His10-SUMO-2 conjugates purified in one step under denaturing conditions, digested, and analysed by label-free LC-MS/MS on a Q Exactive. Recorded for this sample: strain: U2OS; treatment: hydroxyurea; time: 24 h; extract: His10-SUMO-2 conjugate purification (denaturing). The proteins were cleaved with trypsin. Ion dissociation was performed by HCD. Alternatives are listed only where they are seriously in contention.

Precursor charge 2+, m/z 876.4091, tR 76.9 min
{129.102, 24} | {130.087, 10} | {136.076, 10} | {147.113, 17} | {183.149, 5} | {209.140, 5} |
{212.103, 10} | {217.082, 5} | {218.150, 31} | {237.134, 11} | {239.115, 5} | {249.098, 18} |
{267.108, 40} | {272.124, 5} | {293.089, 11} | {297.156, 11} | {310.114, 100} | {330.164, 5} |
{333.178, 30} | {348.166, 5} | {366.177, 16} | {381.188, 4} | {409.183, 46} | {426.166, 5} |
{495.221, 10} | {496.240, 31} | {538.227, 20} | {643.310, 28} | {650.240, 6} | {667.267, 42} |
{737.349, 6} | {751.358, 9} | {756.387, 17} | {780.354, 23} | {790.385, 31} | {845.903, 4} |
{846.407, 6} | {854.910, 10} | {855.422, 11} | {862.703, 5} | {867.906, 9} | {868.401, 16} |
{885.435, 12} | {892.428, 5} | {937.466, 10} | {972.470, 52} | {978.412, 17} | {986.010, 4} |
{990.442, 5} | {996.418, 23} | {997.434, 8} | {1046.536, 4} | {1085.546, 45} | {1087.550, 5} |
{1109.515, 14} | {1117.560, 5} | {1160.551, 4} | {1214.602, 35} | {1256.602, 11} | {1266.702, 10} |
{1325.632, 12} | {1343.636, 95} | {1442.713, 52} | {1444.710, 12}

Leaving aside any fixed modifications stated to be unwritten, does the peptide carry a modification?
Yes, list carbamylation on the N-terminus.

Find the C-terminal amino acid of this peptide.
Lysine, K.

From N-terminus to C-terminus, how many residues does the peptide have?
Residue count: 14.

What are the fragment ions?
b2 = 310.11 | y11 = 1343.64 | y12 = 1442.71 | y8 = 972.47 | b3 = 409.18 | y9 = 1085.55 | b5 = 667.27 | y10 = 1214.60 | y13^2 = 790.39 | y2 = 218.15 | y4 = 496.24 | y3 = 333.18 | y5 = 643.31 | y1-H2O = 129.10 | b8 = 996.42 | b6 = 780.35 | b4 = 538.23 | y6 = 756.39 | y1 = 147.11 | b8-H2O = 978.41 | y7-NH3 = 868.40 | internal-HVE = 366.18 | b9 = 1109.52 | y11-H2O = 1325.63 | y7 = 885.44 | internal-HV = 237.13 | Imm-Y = 136.08 | internal-HVEE = 495.22 | y1-NH3 = 130.09 | parent-NH3^2 = 867.91 | internal-SE = 217.08 | internal-HV-CO = 209.14 | internal-EIS = 330.16 | internal-FYD = 426.17 | internal-HVE-H2O = 348.17 | a3 = 381.19

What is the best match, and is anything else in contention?
[+43.0058]-EHVEEISELFYDAK (prob. 99%)

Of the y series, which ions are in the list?
y1, y2, y3, y4, y5, y6, y7, y8, y9, y10, y11, y12 and y13.

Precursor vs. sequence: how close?
The calculated m/z equals 876.4098; accordingly, the error equals -0.8 ppm.